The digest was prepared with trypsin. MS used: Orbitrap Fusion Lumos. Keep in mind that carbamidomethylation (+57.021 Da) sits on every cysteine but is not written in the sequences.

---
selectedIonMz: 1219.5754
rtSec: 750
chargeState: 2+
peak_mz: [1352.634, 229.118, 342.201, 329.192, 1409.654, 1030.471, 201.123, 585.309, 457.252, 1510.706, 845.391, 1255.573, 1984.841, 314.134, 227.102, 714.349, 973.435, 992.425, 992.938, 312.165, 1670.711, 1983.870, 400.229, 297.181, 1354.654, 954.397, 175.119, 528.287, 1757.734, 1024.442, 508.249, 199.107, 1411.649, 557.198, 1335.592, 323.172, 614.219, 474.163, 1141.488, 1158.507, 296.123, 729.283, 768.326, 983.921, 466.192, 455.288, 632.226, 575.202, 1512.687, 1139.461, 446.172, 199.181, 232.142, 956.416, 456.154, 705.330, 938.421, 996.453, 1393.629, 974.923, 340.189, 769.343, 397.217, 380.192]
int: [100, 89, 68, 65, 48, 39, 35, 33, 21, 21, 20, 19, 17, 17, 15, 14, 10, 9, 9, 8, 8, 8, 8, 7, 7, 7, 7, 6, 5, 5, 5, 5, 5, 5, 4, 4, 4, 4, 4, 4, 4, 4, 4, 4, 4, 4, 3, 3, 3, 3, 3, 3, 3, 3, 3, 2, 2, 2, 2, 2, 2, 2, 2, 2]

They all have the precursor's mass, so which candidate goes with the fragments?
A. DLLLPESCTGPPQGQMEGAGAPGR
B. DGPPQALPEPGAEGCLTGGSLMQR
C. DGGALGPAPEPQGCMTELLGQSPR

Answer: A (DLLLPESCTGPPQGQMEGAGAPGR).

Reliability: 99%
Identified fragments:
ion	m/z
y1	175.119
y2	232.142
y3	329.192
y4	400.229
y5	457.252
y6	528.287
y7	585.309
y8	714.349
y9	845.391
y11	1030.471
y13	1255.573
y14	1352.634
y15	1409.654
y15^2	705.330
y16	1510.706
y17	1670.711
y20	1983.870
y20^2	992.425
b2	229.118
b3	342.201
b4	455.288
y3-NH3	312.165
y10-NH3	956.416
y12-NH3	1141.488
y14-NH3	1335.592
y20-NH3^2	983.921
a2	201.123
int(PE-CO)	199.107
int(PE)	227.102
int(PES-H2O)	296.123
int(PES)	314.134
int(PPQ)	323.172
int(GPPQ)	380.192
int(GQME)	446.172
int(PESC)	474.163
int(PPQGQ)	508.249